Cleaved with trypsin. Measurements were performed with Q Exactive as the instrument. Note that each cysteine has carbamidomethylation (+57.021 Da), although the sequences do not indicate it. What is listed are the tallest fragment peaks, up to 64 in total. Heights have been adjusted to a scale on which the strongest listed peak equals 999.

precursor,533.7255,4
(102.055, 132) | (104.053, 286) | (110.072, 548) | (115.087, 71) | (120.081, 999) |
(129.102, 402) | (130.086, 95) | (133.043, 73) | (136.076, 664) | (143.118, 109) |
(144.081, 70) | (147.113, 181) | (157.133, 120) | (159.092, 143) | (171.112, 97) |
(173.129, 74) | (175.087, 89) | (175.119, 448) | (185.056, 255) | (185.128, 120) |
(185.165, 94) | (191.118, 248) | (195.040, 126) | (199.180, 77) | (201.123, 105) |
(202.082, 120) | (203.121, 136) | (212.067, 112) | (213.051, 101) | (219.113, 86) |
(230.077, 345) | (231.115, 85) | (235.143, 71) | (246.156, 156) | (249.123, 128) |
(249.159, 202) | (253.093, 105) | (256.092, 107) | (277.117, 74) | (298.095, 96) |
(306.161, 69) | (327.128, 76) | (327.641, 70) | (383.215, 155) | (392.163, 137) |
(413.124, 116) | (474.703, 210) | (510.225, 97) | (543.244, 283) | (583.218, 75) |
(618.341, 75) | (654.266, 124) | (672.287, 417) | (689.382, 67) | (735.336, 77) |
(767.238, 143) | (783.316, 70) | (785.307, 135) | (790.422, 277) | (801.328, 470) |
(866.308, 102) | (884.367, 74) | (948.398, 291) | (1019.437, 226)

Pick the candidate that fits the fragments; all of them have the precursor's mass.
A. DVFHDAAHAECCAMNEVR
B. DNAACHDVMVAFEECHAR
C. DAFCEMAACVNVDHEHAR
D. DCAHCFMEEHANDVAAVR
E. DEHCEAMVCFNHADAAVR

It is B, DNAACHDVMVAFEECHAR.

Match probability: 0.99
Peak identities:
mz,ion
175.119,y1+
246.156,y2+
383.215,y3+
543.244,y4+
672.287,y5+
801.328,y6+
948.398,y7+
474.703,y7++
1019.437,y8+
510.225,y8++
230.077,b2+
327.641,y5-H2O++
783.316,y6-H2O+
392.163,y6-H2O++
212.067,b2-H2O+
213.051,b2-NH3+
767.238,b7-NH3+
866.308,b8-NH3+
202.082,a2+
143.118,int. VA-CO
171.112,int. VA
191.118,int. AF-CO
203.121,int. VM-CO
219.113,int. AF
231.115,int. VM
249.123,int. FE-CO
253.093,int. HD
277.117,int. FE
298.095,int. CH
413.124,int. CHD
102.055,imm(E)
104.053,imm(M)
110.072,imm(H)
120.081,imm(F)
133.043,imm(C(cam))